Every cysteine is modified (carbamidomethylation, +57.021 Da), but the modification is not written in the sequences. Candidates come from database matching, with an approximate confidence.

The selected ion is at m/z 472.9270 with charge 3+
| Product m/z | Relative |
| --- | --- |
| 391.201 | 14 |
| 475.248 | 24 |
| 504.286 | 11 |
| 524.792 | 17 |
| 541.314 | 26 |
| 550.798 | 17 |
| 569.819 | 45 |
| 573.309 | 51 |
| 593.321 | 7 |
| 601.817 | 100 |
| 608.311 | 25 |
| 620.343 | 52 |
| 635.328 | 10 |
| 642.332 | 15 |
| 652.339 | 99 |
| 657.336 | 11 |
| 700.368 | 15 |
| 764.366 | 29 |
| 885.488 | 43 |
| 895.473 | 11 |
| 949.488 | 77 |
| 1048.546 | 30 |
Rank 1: ITGPVGKEMLM[Oxidation]PK - weak, 50% / LTGPVGKEMLM[Oxidation]PK - weak, 50%
Assignments for the leading candidate: y(11)^2+ at 601.817, y(12)^2+ at 652.339, y(8) at 949.488, y(12)-CH4SO^2+ at 620.343, y(10)^2+ at 573.309, y(11)-CH4SO^2+ at 569.819, y(8)-CH4SO at 885.488, y(9) at 1048.546, y(6) at 764.366, y(8)^2+ at 475.248, int(PVGKEM) at 642.332, y(6)-CH4SO at 700.368, y(3) at 391.201, y(4) at 504.286, b(9)-H2O at 895.473, y(5) at 635.328

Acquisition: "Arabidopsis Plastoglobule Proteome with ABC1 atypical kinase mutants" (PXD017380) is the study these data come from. The sample was obtained from Arabidopsis thaliana. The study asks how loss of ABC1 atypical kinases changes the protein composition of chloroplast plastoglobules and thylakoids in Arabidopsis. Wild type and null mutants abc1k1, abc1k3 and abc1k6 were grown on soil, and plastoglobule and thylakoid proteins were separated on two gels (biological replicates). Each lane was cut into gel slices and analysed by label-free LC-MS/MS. Enzyme used for proteolysis: trypsin. The mass spectrometer was Q Exactive.